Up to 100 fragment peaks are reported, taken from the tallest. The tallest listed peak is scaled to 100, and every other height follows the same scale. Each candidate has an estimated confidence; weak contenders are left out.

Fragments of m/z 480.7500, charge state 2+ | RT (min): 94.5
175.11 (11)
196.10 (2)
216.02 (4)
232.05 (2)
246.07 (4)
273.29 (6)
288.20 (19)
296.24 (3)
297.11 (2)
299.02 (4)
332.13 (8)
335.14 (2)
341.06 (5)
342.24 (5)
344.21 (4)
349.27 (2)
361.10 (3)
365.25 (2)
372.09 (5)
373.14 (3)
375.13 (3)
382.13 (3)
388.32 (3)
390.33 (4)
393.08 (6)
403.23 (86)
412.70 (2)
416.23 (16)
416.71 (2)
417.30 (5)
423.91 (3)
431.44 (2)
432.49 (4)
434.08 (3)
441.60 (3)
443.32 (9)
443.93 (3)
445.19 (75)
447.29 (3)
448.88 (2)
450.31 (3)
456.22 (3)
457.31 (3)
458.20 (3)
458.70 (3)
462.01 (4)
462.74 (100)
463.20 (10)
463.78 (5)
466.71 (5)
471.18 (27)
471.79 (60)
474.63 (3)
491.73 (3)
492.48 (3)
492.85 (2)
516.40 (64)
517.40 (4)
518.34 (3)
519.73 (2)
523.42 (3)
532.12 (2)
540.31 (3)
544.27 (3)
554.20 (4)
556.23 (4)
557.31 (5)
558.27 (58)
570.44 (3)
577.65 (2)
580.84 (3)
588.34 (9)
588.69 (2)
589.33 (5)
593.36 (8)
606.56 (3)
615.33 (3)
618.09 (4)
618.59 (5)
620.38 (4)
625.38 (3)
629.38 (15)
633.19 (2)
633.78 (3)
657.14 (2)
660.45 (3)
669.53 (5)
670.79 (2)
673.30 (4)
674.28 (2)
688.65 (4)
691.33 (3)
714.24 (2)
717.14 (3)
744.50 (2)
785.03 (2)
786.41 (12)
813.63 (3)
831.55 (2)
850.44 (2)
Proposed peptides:
- (ac)-SSDLLDLR	secure
Mods: acetylation on the N-terminus | Elemental formula: C40H69N11O16 | Error: -7.2 ppm | Explained intensity: 51% | Taxon: Prymnesium parvum | Neutral mass: 959.485 Da | Order not fixed by the main ion series: none
Fragment matches:
y1+	175.11
y2+	288.20
y3+	403.23
y4+	516.40
y5+	629.38
y6+	744.50
y7+	831.55
y7++	416.23
b3+	332.13
b4+	445.19
b5+	558.27
b6+	673.30
b7+	786.41
b5-H2O+	540.31
precursor-H2O++	471.79
y4+ M+1	517.40

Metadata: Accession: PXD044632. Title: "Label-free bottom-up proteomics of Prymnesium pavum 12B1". The sample was prepared from Prymnesium parvum. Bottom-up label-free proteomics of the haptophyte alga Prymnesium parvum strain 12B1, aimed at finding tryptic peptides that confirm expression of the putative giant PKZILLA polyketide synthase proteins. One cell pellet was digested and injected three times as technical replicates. Sample conditions: strain: 12B1; material: lyophilized cell pellet; extract: tryptic peptides (urea/SDS lysate). Proteins were cut into peptides with trypsin. These are CID spectra acquired on Orbitrap Fusion. Fragment masses are of low resolution, good to about 0.5 m/z.